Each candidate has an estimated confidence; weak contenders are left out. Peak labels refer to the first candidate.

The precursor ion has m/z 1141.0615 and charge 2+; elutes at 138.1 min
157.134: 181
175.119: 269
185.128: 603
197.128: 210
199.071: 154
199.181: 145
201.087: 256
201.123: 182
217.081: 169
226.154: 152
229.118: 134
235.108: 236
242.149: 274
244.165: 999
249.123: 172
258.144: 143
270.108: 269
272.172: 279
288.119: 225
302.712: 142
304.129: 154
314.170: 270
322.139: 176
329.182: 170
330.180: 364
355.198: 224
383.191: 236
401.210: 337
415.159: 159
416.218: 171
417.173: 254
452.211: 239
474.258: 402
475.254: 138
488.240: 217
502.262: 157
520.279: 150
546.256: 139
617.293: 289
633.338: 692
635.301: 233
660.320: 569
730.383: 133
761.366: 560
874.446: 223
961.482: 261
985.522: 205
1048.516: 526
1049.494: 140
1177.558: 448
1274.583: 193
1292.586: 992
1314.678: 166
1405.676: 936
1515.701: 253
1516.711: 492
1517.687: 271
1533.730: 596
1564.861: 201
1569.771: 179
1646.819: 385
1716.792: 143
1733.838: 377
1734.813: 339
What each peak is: 157.134 is a2; 185.128 is b2; 199.071 is internal ES-18; 201.087 is internal AE; 201.123 is internal SL; 217.081 is internal ES; 226.154 is y2-18; 229.118 is internal ID; 235.108 is internal SF; 242.149 is internal LQ; 244.165 is y2; 270.108 is internal AES-18; 288.119 is internal AES; 304.129 is internal SFS-18; 314.170 is b3; 322.139 is internal SFS; 329.182 is internal SLQ; 355.198 is y3-18; 383.191 is b4-18; 474.258 is y4; 617.293 is b6-18; 635.301 is b6; 660.320 is y6; 730.383 is b7-18; 761.366 is y7; 874.446 is y8; 961.482 is y9; 1048.516 is y10; 1177.558 is y11; 1274.583 is y12-18; 1292.586 is y12; 1405.676 is y13; 1515.701 is y14-18; 1516.711 is y14-17; 1533.730 is y14; 1646.819 is y15; 1733.838 is y16
Proposed peptides:
1) IAESFSLQIDESSLTGETEPK [confident, 99%]
Mods: none
Chemical formula: C98H157N23O39
Explained intensity: 68%
Bonds covered: 15 of 20
Observed mass: 2280.108 Da

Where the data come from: The study covers Caenorhabditis elegans and Homo sapiens. Digestion of the proteins employed trypsin. The mass spectrometer used was Q Exactive HF, with HCD as the fragmentation method.